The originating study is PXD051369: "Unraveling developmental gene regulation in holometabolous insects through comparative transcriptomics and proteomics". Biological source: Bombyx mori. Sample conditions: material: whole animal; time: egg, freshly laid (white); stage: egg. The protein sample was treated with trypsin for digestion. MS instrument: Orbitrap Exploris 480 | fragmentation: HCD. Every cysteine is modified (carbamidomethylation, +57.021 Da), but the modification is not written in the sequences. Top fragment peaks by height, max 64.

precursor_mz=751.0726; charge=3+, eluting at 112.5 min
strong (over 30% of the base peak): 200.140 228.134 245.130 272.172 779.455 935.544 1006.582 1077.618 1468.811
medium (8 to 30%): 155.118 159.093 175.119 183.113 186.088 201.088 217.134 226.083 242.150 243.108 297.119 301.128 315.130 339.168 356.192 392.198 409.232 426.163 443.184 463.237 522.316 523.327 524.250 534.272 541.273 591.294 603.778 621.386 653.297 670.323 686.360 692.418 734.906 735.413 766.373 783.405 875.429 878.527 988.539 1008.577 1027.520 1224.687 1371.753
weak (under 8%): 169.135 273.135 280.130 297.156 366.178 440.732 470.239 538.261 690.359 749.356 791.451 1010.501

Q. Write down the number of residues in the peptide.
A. The peptide has 21 residues.

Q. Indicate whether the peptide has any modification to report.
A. None.

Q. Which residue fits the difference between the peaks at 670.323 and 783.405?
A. The gap amounts to 113.082; the matching residue is leucine or isoleucine (L/I) at residue mass 113.084.

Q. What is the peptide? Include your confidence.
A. NLQNAELPFFAAGVSAVIHPR (confidence 99%)

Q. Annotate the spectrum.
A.
- 175.119: y1 +R
- 272.172: y2 +P
- 409.232: y3 +H
- 522.316: y4 +I
- 621.386: y5 +V
- 692.418: y6 +A
- 779.455: y7 +S
- 878.527: y8 +V
- 935.544: y9 +G
- 1006.582: y10 +A
- 1077.618: y11 +A
- 1224.687: y12 +F
- 1371.753: y13 +F
- 1468.811: y14 +P
- 734.906: y14^2
- 791.451: y15^2 +L
- 228.134: b2 +NL
- 356.192: b3 +Q
- 470.239: b4 +N
- 541.273: b5 +A
- 670.323: b6 +E
- 783.405: b7 +L
- 1027.520: b9 +PF
- 339.168: b3-17
- 524.250: b5-17
- 653.297: b6-17
- 766.373: b7-17
- 1010.501: b9-17
- 200.140: a2
- 186.088: internal-NA
- 201.088: internal-AE
- 217.134: internal-PF-28
- 242.150: internal-LQ
- 243.108: internal-QN
- 245.130: internal-PF
- 297.119: internal-NAE-18
- 315.130: internal-NAE
- 392.198: internal-PFF
- 463.237: internal-PFFA
- 534.272: internal-PFFAA
- 591.294: internal-PFFAAG
- 735.413: y14^2 13C

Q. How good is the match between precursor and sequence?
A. Theoretical m/z = 751.0709, thus error = +2.2 ppm.